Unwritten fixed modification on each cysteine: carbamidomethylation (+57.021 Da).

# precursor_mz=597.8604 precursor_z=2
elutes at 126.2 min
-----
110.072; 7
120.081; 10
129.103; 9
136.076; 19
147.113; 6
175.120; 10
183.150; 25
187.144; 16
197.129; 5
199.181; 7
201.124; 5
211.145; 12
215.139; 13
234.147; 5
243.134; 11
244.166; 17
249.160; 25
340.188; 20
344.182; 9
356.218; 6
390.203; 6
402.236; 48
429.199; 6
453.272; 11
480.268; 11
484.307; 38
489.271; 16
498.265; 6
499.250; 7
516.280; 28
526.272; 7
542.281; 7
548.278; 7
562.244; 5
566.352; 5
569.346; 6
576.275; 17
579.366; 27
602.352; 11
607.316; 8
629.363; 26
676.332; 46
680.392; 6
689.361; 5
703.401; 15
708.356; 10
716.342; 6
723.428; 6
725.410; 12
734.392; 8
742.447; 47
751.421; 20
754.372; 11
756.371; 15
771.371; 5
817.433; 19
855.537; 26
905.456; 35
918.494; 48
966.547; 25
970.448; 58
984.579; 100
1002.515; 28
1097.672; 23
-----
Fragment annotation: 129.103 y1-H2O; 147.113 y1; 183.150 a2; 211.145 b2; 234.147 y2; 340.188 b3; 356.218 int(IEI); 402.236 y4; 453.272 b4; 498.265 y5-H2O; 499.250 y5-NH3; 516.280 y5; 566.352 b5; 629.363 y6; 742.447 y7; 855.537 y8; 984.579 y9
Putative IDs:
  PIEILLNPASK 99%
Mods: none
Formula: C55H95N13O16
Backbone bonds with an ion: 8 of 10
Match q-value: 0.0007
Protein: DnaK family protein (BN1205_067845, V4ZFG5)
Location: 79-89
Taxon: Toxoplasma gondii
Precursor neutral mass: 1193.706 Da

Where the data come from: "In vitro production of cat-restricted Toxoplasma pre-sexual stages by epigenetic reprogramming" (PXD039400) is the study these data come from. The study covers Homo sapiens and Toxoplasma gondii RH. Sample conditions: strain: RH AP2XII-1 mAID / AP2XI-2 mAID; material: infected human foreskin fibroblast cells; genotype: AP2XII-1 and AP2XI-2 conditional double knockdown (auxin-inducible degron); treatment: indole-3-acetic acid (AP2 depletion); time: 48 h; medium: DMEM with 10% fetal bovine serum. Proteolytic enzyme: trypsin. Recorded on Q Exactive HF.